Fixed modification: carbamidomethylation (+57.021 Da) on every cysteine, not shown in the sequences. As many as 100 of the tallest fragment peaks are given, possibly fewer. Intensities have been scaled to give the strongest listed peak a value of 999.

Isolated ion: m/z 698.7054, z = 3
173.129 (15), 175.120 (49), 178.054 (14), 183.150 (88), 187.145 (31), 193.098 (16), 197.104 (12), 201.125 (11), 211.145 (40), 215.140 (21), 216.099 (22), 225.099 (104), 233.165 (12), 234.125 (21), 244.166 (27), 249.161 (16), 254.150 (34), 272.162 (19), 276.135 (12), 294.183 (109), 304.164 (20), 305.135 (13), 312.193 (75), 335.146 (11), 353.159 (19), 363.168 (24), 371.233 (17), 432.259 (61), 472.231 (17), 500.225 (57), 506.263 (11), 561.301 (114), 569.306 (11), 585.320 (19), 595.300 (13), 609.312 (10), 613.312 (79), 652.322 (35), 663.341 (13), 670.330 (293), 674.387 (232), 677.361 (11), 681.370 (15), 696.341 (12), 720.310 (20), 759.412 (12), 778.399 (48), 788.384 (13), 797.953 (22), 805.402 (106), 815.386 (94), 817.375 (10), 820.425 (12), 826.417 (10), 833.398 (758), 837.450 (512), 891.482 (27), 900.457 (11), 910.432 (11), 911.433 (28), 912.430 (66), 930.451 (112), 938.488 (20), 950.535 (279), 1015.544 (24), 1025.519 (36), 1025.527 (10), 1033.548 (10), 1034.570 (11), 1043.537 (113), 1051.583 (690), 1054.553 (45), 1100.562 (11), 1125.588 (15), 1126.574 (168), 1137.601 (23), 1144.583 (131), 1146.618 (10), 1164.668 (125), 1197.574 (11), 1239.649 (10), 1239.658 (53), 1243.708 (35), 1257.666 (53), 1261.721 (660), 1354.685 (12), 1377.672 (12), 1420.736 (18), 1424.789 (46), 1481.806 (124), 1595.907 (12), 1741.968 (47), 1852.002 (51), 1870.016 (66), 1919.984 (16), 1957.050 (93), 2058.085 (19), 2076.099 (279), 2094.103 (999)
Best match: HSQFIGYPITLYLEKER
Assignment confidence: 0.50
Next best: HSQFLGYPITLYLEKER (0.50)
The sequence fits with Ile and with Leu.
Observed mass: 2093.094 Da
Annotation (best match):
ion	m/z
y1	175.12
int PI-CO	183.15
int IT-CO	187.15
a2	197.10
int PI	211.15
int IT	215.14
int SQ	216.10
b2	225.10
int QF	276.14
int PIT-H2O	294.18
y2	304.16
int PIT	312.19
b3-H2O	335.15
b3	353.16
int SQF	363.17
int LEK	371.23
y3	432.26
a4	472.23
b4	500.23
y4	561.30
a5	585.32
b5-H2O	595.30
b5	613.31
b6-H2O	652.32
b6	670.33
y5	674.39
y13^2	797.95
a7	805.40
b7-H2O	815.39
y6-NH3	820.43
b7	833.40
y6	837.45
b8	930.45
y7	950.54
a9	1015.54
b9-H2O	1025.52
b9	1043.54
y8	1051.58
b10-H2O	1126.57
b10	1144.58
y9	1164.67
b11-H2O	1239.65
y10-H2O	1243.71
b11	1257.67
y10	1261.72
b12	1420.74
y11	1424.79
y12	1481.81
y14	1741.97
y15-H2O	1852.00
y15	1870.02
b16	1919.98
y16	1957.05
parent	2094.10

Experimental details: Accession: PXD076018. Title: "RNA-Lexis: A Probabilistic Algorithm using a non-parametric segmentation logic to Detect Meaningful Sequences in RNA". The biological source of the sample is Homo sapiens. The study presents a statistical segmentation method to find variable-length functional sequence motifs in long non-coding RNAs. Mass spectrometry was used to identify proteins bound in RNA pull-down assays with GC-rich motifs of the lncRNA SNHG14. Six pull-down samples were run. The protease here was trypsin. Instrument: Orbitrap Exploris 480. Multiply charged fragments may be listed at their singly charged m/z, since the data were charge-deconvoluted.